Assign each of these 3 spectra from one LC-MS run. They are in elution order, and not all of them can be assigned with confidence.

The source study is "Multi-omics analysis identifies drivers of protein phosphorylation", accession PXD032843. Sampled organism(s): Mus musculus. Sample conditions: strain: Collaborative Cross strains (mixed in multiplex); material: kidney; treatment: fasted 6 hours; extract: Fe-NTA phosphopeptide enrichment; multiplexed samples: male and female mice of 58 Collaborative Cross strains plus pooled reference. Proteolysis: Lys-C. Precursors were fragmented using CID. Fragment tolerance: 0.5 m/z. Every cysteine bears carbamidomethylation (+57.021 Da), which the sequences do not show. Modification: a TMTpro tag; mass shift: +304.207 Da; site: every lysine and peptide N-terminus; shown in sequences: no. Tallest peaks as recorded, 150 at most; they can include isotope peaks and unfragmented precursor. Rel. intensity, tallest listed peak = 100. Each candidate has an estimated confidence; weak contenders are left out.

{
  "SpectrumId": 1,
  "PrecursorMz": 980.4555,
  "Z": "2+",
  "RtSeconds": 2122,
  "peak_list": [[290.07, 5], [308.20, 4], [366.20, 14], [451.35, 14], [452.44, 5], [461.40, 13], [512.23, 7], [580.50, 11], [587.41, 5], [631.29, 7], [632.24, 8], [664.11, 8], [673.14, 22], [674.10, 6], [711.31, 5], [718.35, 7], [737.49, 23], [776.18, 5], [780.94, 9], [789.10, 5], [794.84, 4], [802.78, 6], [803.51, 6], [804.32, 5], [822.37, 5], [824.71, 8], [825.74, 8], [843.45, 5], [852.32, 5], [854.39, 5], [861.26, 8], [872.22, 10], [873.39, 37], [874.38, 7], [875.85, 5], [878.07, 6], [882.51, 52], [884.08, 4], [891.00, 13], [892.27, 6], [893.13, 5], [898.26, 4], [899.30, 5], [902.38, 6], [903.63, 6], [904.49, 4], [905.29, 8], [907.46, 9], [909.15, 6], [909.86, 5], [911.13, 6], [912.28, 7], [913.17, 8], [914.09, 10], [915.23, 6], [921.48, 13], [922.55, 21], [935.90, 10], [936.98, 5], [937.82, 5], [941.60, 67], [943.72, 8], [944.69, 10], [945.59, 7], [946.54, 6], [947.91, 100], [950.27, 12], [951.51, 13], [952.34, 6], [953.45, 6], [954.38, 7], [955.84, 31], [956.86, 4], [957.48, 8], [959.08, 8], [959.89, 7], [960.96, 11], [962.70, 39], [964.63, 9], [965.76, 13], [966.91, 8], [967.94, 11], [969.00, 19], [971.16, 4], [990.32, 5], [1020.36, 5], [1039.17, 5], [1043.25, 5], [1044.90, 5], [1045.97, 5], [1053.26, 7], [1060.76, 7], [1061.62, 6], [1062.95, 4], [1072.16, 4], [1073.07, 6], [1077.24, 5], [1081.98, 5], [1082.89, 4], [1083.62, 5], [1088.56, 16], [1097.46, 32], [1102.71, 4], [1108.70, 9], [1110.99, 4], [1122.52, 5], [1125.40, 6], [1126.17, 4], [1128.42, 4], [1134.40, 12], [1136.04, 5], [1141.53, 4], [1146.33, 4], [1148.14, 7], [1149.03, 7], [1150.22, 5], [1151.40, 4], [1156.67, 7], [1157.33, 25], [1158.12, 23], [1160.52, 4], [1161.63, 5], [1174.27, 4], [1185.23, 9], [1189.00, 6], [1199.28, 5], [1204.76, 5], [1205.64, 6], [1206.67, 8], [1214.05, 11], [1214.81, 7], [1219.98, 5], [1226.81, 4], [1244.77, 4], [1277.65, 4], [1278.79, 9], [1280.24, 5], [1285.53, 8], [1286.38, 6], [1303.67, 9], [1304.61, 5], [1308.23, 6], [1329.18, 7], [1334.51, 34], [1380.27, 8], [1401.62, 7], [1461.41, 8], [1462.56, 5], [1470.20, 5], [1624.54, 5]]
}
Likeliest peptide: SS[Phospho]PSES[Phospho]PLMEK
Probability correct: 60%
Other contenders: S[Phospho]SPSES[Phospho]PLMEK (confidence 25%); none of these (confidence 15%)
Taxon: Mus musculus
Fragment annotation (first sequence): 941.60 -> b6-H3PO4, 1088.56 -> y6, 451.35 -> y1, 461.40 -> b2-H3PO4 or y5++, 921.48 -> y5, 580.50 -> y2, 872.22 -> b5, 1303.67 -> y9-H3PO4, 1206.67 -> y8-H3PO4, 1401.62 -> y9, 903.63 -> y5-H2O, 854.39 -> b5-H2O, 452.44 -> y1 isotope, 711.31 -> y3

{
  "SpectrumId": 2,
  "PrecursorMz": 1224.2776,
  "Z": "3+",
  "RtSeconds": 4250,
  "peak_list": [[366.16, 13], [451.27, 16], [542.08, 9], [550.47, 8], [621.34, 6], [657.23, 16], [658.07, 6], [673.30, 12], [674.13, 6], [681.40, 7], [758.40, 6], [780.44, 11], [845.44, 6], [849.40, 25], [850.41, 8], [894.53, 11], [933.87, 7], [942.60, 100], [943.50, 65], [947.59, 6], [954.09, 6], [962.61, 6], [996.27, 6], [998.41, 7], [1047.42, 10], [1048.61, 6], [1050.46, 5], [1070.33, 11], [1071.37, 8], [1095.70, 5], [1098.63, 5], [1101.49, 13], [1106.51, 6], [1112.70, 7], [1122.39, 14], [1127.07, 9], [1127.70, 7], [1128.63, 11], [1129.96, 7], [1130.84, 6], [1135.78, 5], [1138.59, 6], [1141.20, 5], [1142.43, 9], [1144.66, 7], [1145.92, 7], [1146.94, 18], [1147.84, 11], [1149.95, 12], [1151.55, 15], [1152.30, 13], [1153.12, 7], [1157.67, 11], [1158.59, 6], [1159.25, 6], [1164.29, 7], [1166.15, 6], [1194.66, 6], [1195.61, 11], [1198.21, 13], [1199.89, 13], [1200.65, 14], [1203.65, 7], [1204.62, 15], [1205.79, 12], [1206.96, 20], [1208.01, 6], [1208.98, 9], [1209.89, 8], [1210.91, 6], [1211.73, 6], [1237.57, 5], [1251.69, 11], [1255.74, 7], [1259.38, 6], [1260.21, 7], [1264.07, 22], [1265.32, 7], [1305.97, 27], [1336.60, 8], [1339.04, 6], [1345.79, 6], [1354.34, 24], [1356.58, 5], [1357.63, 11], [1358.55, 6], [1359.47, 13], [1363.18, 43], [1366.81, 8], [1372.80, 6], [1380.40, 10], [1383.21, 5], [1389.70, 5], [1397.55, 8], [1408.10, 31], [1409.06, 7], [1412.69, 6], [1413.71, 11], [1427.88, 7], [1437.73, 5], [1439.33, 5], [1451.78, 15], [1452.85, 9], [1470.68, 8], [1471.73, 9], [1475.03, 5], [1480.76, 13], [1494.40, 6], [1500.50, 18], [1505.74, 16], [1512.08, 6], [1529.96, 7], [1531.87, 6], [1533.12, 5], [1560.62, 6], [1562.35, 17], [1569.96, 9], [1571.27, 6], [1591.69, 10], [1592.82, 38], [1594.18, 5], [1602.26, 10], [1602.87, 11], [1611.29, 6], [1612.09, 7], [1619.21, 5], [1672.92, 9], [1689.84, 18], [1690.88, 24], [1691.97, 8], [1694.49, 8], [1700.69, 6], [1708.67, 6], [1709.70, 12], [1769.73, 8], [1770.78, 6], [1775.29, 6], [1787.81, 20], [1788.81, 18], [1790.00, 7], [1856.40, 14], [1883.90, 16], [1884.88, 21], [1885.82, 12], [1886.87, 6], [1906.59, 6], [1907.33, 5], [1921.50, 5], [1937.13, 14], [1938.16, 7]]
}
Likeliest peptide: MSSAVS[Phospho]PTPDITSEPPGYIYSSNFHAVK
Probability correct: 65%
Other contenders: MSSAVSPT[Phospho]PDITSEPPGYIYSSNFHAVK (confidence 25%)
Fragment annotation (first sequence): 942.60 -> y14++ or b16-H3PO4++, 1363.18 -> y22++, 1408.10 -> b24-H3PO4++, 849.40 -> b6-H3PO4, 1264.07 -> y20++, 1884.88 -> b15, 1787.81 -> b14, 1689.84 -> y12, 1788.81 -> b14 isotope, 451.27 -> y1, 1883.90 -> y14 or b16-H3PO4, 1451.78 -> y10-H2O, 1101.49 -> b18++ or y17++, 1885.82 -> b15 isotope, 780.44 -> b5, 1157.67 -> y18++, 1357.63 -> b10, 1047.42 -> b8-H3PO4, 1452.85 -> y10-H2O isotope, 550.47 -> y2, 1470.68 -> b11, 850.41 -> b6-H3PO4 isotope, 681.40 -> b4, 1106.51 -> y7, 1358.55 -> b10 isotope, 621.34 -> y3, 1048.61 -> b8-H3PO4 isotope, 758.40 -> y4

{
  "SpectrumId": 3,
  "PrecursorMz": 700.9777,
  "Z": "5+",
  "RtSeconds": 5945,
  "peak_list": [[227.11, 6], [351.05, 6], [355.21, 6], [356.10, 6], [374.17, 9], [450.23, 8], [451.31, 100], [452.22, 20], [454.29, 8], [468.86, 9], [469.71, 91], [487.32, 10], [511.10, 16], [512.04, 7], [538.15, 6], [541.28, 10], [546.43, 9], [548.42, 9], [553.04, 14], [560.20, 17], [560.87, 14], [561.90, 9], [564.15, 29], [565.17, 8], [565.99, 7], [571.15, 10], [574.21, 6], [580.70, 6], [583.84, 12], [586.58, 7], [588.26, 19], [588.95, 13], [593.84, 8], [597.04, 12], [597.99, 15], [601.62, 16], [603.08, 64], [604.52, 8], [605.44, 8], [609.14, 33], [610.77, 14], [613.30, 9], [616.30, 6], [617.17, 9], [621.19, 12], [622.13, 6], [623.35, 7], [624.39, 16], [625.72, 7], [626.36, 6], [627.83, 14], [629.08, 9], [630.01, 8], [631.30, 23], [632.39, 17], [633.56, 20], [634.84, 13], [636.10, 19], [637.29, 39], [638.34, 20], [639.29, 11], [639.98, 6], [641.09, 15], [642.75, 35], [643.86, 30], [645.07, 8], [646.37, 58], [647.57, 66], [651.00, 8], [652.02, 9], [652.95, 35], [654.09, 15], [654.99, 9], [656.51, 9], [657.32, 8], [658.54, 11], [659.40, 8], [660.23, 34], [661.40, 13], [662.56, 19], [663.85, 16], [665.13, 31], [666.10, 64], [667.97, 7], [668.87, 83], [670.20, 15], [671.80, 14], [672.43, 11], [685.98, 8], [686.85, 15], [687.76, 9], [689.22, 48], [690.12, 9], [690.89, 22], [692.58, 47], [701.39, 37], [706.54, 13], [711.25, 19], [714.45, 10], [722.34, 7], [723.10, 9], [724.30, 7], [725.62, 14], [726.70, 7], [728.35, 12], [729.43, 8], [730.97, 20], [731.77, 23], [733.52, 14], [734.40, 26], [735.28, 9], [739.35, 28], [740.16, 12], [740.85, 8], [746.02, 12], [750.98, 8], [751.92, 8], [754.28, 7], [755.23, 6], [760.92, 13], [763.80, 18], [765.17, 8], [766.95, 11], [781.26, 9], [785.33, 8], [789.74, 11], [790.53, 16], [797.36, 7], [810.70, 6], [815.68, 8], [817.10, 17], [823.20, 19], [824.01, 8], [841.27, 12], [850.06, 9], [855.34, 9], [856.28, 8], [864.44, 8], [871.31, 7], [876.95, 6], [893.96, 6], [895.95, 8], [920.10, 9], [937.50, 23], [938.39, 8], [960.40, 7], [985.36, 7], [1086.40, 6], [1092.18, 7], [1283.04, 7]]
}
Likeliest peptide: VSAS[Phospho]PPPVTASTPAQFTSVSPAVPEFLK
Probability correct: 50%
Other contenders: VS[Phospho]ASPPPVTASTPAQFTSVSPAVPEFLK (confidence 30%); none of these (confidence 20%)
Fragment annotation (first sequence): 451.31 -> y1, 603.08 -> y8++, 646.37 -> y9++ or b10++, 631.30 -> b4-H3PO4, 937.50 -> y5, 452.22 -> y1 isotope, 711.25 -> y3 or b4-H2O, 728.35 -> b5-H3PO4, 938.39 -> y5 isotope